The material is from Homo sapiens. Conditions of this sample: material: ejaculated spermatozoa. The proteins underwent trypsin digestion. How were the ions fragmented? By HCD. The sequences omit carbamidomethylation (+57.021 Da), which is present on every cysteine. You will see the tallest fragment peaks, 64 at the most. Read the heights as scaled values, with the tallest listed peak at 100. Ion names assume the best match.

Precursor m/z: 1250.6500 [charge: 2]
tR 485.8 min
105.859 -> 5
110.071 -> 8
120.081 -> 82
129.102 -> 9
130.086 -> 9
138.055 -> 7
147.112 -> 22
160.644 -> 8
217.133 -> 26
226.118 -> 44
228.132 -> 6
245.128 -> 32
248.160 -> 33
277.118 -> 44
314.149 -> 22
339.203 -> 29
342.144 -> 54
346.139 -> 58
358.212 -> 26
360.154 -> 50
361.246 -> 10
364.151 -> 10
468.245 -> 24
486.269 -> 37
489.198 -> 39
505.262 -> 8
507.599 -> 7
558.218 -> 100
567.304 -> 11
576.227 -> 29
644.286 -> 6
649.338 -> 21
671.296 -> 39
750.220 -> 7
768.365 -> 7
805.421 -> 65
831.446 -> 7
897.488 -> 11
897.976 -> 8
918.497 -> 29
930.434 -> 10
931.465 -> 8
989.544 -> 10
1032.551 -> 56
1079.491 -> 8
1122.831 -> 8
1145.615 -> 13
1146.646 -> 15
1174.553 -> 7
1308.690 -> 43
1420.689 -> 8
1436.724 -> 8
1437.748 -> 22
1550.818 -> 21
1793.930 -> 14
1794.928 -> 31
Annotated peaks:
- 147.11: y1 +K
- 248.16: y2 +T
- 361.25: y3 +I
- 805.42: y7
- 918.50: y8 +L
- 1032.55: y9 +N
- 1145.62: y10 +I
- 1308.69: y11 +Y
- 1437.75: y12 +Q[Deamidated]
- 1550.82: y13 +L
- 1794.93: y15 +PF
- 897.98: y15 2+
- 129.10: y1-H2O
- 130.09: y1-NH3
- 1420.69: y12-NH3
- 360.15: b3-NH3
- 489.20: b4-NH3
- 576.23: b5-NH3
- 217.13: int(PF-CO)
- 228.13: int(IN)
- 245.13: int(PF)
- 277.12: int(FE)
- 346.14: int(FES-H2O)
- 358.21: int(LPF)
- 364.15: int(FES)
- 120.08: imm F
Rank 1: QTFESLPFLQ[Deamidated]YINLGCNLITK (confidence 85%)
Molecular formula: C115H178N26O34S; Theoretical neutral mass: 2499.2719 Da; Precursor error: +5.4 ppm; Bond coverage: 11 of 20; Species: Homo sapiens